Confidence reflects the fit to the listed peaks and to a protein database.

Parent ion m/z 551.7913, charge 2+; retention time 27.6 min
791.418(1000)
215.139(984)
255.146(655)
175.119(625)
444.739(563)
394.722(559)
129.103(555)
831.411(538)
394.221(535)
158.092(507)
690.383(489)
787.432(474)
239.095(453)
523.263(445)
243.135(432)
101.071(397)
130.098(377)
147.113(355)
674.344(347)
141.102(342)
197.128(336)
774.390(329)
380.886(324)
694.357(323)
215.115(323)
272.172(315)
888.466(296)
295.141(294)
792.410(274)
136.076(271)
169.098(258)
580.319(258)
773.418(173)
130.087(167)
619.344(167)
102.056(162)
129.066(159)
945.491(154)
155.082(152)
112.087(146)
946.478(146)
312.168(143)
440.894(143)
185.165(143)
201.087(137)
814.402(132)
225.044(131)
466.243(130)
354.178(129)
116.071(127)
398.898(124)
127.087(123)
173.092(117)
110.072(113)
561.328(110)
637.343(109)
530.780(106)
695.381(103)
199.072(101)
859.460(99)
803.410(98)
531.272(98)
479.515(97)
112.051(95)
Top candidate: none found
Observed mass: 1101.568 Da

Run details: Sample from Drosophila melanogaster. Proteolysis was carried out with trypsin. Acquisition details: instrument Q Exactive, fragmentation HCD.